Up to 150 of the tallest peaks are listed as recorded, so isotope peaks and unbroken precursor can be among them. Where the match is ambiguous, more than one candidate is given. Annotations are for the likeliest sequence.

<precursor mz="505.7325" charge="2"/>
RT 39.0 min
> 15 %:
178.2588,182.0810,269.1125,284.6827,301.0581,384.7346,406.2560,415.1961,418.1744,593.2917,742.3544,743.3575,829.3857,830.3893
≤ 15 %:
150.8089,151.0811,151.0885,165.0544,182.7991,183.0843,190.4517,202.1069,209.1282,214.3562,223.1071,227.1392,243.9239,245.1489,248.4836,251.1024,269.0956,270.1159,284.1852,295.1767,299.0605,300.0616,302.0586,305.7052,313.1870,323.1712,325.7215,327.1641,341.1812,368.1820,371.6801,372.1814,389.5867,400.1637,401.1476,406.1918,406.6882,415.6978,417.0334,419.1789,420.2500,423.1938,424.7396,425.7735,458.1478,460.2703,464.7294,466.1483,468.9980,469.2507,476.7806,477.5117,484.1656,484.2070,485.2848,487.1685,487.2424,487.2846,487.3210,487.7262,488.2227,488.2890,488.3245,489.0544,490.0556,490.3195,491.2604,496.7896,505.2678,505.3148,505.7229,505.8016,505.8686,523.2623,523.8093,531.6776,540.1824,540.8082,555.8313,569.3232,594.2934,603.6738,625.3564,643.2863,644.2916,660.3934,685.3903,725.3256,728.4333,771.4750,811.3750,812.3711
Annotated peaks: 182.08 is y(1) +Y; 269.11 is y(2) +S; 368.18 is y(3) +V; 593.29 is y(5) +PQ; 418.17 is b(4); 643.29 is b(6) +PQ; 742.35 is b(7) +V; 829.39 is b(8) +S; 251.10 is y(2)-H2O; 400.16 is b(4)-H2O; 401.15 is b(4)-NH3; 725.33 is b(7)-NH3; 183.08 is y(1) isotope; 270.12 is y(2) isotope; 419.18 is b(4) isotope; 594.29 is y(5) isotope; 644.29 is b(6) isotope; 743.36 is b(7) isotope; 830.39 is b(8) isotope
Top candidate: QAAM(ox)PQVSY - 99%
Calculated monoisotopic mass: 1009.4539 Da | Error: -3.4 ppm | Share of listed intensity explained: 44% | Bond coverage: 4 of 8 | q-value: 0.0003 | Species: Homo sapiens

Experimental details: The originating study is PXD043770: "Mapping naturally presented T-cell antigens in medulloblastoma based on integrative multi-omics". The sample comes from Homo sapiens. Sample details: material: brain tumor tissue; clinical group: medulloblastoma; extract: HLA class I immunoprecipitation (W6/32). There was no protease digestion in this experiment. The instrument in this experiment was Orbitrap Fusion Lumos; ions were fragmented by CID.